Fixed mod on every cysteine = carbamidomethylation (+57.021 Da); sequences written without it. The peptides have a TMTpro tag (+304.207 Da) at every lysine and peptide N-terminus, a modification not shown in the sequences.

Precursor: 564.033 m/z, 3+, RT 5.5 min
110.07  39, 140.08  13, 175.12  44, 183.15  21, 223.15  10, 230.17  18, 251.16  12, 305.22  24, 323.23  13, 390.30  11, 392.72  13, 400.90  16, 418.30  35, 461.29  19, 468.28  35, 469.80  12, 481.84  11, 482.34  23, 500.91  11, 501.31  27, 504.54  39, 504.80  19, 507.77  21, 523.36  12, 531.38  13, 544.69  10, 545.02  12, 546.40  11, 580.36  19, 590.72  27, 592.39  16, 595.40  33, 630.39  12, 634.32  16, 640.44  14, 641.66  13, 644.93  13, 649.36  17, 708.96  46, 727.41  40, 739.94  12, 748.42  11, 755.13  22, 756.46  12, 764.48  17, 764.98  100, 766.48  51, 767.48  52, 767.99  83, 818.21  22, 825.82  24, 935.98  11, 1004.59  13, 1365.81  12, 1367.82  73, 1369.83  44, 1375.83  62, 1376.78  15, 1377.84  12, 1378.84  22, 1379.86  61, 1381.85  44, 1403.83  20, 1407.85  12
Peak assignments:
mz,ion
175.12,y1 +R
501.31,y4 +VQV
251.16,y4^2
727.41,y6 +PE
580.36,y7^2 +K
418.30,b1 +L
531.38,b2 +I
482.34,b3^2 +K
595.40,b5^2 +PE
644.93,b6^2 +V
708.96,b7^2 +Q
390.30,a1
305.22,whole tag
Suggested sequence: LIKPEVQVR
Assignment confidence: confident
Other candidates: none
Modified residues: only the fixed ones | Elemental formula: C65[13C]14H138N16[15N]4O19 | Theoretical neutral mass: 1689.0798 Da | Protein match: Proteasome adapter and scaffold protein ECM29 (ECPAS, Q5VYK3) | Location: 489-497 | Taxon: Homo sapiens | Termini: one end was not made by the enzyme | Residues whose order the peaks leave open: P4-E5

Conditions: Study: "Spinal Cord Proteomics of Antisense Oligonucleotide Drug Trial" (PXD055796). The specimen is from Homo sapiens. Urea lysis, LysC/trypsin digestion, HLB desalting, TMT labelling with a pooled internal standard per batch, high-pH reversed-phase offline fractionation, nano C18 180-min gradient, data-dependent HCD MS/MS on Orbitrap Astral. Sample conditions: run type: fraction series; material: spinal cord tissue; extract: high-pH reversed-phase peptide fraction; fraction: 28. Proteins were cut into peptides with trypsin. MS2 spectra: HCD, acquired on Orbitrap Astral.